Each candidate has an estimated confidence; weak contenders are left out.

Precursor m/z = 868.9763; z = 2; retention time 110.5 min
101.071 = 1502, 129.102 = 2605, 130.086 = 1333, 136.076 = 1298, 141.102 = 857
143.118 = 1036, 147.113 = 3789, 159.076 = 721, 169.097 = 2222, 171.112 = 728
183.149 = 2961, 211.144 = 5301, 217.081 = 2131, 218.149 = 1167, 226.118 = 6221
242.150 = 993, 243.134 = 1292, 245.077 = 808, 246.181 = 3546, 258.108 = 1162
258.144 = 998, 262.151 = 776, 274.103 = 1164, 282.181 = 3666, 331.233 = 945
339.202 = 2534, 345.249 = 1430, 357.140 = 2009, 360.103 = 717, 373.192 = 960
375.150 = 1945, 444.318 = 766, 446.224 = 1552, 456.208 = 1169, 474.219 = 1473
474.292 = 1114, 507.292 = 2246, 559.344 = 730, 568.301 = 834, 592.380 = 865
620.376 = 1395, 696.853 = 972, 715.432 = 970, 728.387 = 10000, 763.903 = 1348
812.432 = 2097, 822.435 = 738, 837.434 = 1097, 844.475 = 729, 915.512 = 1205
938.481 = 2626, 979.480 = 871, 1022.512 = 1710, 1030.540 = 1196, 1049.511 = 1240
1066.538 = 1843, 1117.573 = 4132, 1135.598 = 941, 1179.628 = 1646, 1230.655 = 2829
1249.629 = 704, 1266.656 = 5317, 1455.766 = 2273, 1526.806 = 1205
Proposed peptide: LPAPQISDAELQEVVK
Confidence in the match: almost certain
Other possibilities: none
Modifications: none; Formula: C77H129N19O26; Calculated mass: 1735.9356 Da; Precursor error: +1.4 ppm; Backbone bonds with an ion: 14 of 15; From protein: Cell division cycle 5-like protein (CDC5L, Q99459); Measured neutral mass: 1735.938 Da
Assigned peaks:
y13^2	728.387
int. PQ	226.118
b2	211.144
y10	1117.573
y1	147.113
b3	282.181
y2	246.181
a2	183.149
y11	1230.655
y1-18	129.102
int. PQI	339.202
y13	1455.766
b5	507.292
int. PA	169.097
y15^2	812.432
b10	1022.512
Imm-Q	101.071
y3	345.249
b6	620.376
y14^2	763.903
y1-17	130.086
int. EL	243.134
y8	915.512
y14	1526.806
y9	1030.540
int. SDA	274.103
int. QE	258.108
y4	474.292
int. QI	242.150
y6	715.432
b11	1135.598
a6	592.380
int. PA-28	141.102
b8	822.435
y7	844.475

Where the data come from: The sample comes from Homo sapiens. Sample conditions: method: strong cation exchange fractionation; extract: strong cation exchange peptide fraction; fraction: SCX fraction 3. Method used for fragmentation: HCD.